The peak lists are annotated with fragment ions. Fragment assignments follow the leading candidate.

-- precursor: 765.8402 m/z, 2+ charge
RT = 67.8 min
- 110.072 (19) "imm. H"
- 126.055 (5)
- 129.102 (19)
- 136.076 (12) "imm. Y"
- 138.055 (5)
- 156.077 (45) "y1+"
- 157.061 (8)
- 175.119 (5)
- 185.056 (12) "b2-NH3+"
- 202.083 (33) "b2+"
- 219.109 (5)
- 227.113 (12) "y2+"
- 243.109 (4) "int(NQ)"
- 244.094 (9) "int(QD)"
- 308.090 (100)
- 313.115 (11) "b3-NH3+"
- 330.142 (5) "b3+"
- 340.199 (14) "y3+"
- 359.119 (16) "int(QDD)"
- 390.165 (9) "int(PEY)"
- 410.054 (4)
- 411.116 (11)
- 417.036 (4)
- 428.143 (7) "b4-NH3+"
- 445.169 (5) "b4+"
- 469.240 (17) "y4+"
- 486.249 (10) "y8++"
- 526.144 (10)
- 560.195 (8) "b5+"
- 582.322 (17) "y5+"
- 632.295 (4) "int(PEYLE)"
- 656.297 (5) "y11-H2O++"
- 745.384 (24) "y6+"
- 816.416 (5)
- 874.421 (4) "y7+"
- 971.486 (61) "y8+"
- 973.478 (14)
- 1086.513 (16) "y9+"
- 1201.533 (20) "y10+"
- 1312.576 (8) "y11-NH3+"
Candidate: SNQDDPEYLELAH (0.99)
Theoretical neutral mass: 1529.6634 Da
Precursor error: +1.6 ppm
Cleavages seen: 11 of 12
Source protein: Salivary cystatin-L2 (IscW_ISCW018602, B7PKZ1)
Species: Ixodes scapularis
Measured neutral mass: 1529.666 Da
Specificity: one end was not made by the enzyme

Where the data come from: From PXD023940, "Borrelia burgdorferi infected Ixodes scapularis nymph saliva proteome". Sample conditions: organism: Ixodes scapularis; material: saliva. enzyme=trypsin. Measurements were performed with Q Exactive as the instrument.